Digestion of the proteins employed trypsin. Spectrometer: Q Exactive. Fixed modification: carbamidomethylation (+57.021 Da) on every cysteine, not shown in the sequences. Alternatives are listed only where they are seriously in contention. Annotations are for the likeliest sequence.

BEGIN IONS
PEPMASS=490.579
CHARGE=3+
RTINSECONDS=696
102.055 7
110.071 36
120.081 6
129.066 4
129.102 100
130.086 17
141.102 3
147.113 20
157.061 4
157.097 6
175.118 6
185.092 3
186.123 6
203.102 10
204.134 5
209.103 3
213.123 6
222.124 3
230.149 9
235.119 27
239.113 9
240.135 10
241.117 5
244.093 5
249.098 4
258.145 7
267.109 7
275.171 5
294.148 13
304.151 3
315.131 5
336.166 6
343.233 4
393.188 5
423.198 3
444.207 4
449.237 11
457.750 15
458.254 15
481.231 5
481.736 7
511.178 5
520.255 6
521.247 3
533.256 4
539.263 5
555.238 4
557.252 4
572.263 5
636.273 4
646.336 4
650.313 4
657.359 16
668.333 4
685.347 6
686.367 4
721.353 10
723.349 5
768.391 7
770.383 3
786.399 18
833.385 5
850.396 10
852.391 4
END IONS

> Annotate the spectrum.
- 147.113: y1 +K
- 204.134: y2 +G
- 275.171: y3 +A
- 533.256: y5 +EE
- 646.336: y6 +L
- 267.109: b2 +HE
- 511.178: b4 +ED
- 129.102: y1-H2O
- 130.086: y1-NH3
- 186.123: y2-H2O
- 258.145: y3-NH3
- 249.098: b2-H2O
- 239.113: a2
- 102.055: immonium E
- 110.071: immonium H

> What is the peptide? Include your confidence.
HEEDKGKLEEAGK (99%)